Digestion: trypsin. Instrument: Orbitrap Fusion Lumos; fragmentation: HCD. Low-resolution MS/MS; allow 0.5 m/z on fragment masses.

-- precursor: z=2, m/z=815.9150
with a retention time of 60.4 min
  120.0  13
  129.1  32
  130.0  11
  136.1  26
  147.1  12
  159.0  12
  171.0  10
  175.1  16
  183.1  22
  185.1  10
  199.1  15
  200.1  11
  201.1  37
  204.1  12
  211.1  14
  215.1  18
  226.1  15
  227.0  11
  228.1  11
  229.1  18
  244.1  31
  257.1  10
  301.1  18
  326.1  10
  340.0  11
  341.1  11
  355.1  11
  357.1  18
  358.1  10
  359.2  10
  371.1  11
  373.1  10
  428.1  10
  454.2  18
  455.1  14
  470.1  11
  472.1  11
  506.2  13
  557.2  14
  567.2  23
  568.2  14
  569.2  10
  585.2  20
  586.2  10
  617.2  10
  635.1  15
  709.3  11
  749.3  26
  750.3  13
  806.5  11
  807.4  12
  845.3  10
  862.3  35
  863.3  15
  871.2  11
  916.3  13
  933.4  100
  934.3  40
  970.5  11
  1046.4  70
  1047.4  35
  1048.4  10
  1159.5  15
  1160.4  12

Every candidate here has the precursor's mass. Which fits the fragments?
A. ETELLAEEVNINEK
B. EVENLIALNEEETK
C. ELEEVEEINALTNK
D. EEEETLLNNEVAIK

Option B. Count of matched b and y ions: 4 for A, 12 for B, 1 for C and 1 for D.

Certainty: high
Fragment ions:
y1-H2O 129.1
y1 147.1
a2 201.1
b2-H2O 211.1
b2 229.1
b3-H2O 340.0
b3 358.1
b4-H2O 454.2
b4 472.1
y4 506.2
a5 557.2
b5-H2O 567.2
b5 585.2
b5 isotope 586.2
y5-H2O 617.2
y5 635.1
y6 749.3
y6 isotope 750.3
y7-NH3 845.3
y7 862.3
y7 isotope 863.3
y8-NH3 916.3
y8 933.4
y8 isotope 934.3
y9 1046.4
y9 isotope 1047.4
y10 1159.5
y10 isotope 1160.4